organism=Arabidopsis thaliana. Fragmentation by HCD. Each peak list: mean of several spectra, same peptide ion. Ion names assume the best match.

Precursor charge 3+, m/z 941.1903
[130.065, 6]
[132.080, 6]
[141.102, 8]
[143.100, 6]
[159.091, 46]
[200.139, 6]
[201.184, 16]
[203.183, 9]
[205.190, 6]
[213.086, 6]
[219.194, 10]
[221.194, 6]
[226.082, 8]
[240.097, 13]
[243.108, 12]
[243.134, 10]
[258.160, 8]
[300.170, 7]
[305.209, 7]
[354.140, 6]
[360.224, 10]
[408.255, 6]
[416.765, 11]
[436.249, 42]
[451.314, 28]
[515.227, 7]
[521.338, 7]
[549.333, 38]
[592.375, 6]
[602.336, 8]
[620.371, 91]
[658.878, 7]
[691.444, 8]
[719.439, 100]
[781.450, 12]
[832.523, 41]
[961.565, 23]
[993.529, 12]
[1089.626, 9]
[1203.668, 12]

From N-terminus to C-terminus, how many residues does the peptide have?
The peptide is 19 residues long.

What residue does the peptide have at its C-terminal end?
Lysine, K.

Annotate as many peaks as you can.
imm W (159.091) | PD internal (213.086) | QN internal (243.108) | LE internal (243.134) | LW internal (300.170) | intact tag (305.209) | a1 (408.255) | b1 (436.249) | y1 (451.314) | a2 (521.338) | b2 (549.333) | a3 (592.375) | b3 (620.371) | a4 (691.444) | b4 (719.439) | y4 (781.450) | b5 (832.523) | b6 (961.565) | y6 (993.529) | b7 (1089.626) | b8 (1203.668)

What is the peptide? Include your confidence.
(+304.21)-MLAVLEQNILWVNPDC(+57.02)GLK(+304.21) (prob. 99%)

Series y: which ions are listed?
y1, y4 and y6.